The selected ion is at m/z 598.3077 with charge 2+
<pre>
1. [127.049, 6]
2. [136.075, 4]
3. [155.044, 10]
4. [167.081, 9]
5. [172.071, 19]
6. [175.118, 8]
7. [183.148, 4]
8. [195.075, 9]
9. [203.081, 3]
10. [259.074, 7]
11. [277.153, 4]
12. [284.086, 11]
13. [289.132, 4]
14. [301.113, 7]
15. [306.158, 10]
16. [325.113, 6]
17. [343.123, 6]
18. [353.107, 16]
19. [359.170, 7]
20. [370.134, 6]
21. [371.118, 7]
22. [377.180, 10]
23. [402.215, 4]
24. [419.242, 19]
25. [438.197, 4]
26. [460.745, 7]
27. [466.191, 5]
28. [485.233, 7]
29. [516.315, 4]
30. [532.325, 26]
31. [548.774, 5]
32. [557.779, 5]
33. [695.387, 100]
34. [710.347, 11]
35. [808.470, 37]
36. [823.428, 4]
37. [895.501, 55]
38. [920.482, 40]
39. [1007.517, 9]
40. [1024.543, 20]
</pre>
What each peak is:
mz,ion
695.387,y5
895.501,y7
808.470,y6
532.325,y4
1024.543,y8
419.242,y3
172.071,b2
284.086,b3-NH3
306.158,y2
155.044,b2-NH3
1007.517,y8-NH3
175.118,y1
371.118,b4-NH3
301.113,b3
370.134,b4-H2O
277.153,internal-IY
289.132,y2-NH3
136.075,Imm-Y
402.215,y3-NH3
Likeliest peptide: GNESIYLLMR (prob. 99%)
Modifications: none
Molecular formula: C52H86N14O16S
Calculated mass: 1194.6067 Da
Mass error: -4.9 ppm
Bonds covered: 8 of 9
Observed mass: 1194.601 Da
Order not shown by the fragments: G1-N2

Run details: Digested with trypsin. Spectra were recorded on Orbitrap Fusion Lumos using HCD fragmentation.